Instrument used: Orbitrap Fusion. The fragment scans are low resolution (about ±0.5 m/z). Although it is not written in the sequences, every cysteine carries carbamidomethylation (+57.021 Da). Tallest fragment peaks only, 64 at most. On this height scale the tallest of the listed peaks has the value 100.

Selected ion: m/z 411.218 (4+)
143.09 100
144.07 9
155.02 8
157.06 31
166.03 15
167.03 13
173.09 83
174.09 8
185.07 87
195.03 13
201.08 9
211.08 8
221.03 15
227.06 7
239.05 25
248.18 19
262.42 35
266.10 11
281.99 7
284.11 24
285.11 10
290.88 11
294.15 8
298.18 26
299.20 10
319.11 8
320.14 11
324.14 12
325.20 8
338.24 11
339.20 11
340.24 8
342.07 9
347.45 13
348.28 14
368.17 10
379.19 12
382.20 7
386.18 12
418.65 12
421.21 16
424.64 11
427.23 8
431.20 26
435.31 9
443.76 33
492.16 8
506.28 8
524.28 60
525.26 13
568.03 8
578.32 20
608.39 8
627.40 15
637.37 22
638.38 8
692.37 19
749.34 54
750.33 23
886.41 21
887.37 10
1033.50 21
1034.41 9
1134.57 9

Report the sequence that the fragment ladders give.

The precursor's neutral mass is 1640.843 Da, given m/z 411.218 and charge 4+.

y ladder as read from the C-terminus, with water plus a proton (19.018) as the base:
y ion 185.07: +166.05 = a gap (residues unknown)
y ion 284.11: +99.04 = V
y ion 431.20: +147.09 = F
y ion 578.32: +147.12 = F
y ion 692.37: +114.05 = N
y ion 749.34: +56.97 = G
y ion 886.41: +137.07 = H
y ion 1033.50: +147.09 = F
y ion 1134.57: +101.07 = T
Between the last y ion and the whole peptide (MH+): 507.28 = a gap (residues unknown)

Putting the steps together: {507.28}TFHGNFFV{166.05}. This is not a full sequence.

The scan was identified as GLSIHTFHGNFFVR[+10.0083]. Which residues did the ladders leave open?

The gap of 507.28 is GLSIH, calculated 507.281.
The gap of 166.05 is R[+10.0083], calculated 166.109.
The whole peptide comes to 1640.845 Da, against 1640.843 measured.

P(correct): 99%
Fragment annotation: a2 (143.09), y1 (185.07), y2-18 (266.10), y2 (284.11), b7(2+) or y9(3+) (379.19), y10(3+) (424.64), y3 (431.20), y7(2+) (443.76), y9(2+) (568.03), y4 (578.32), y10-18(2+) (627.40), y5 (692.37), y6 (749.34), y6 M+1 (750.33), y7 (886.41), y7 M+1 (887.37), y8 (1033.50), y8 M+1 (1034.41), y9 (1134.57)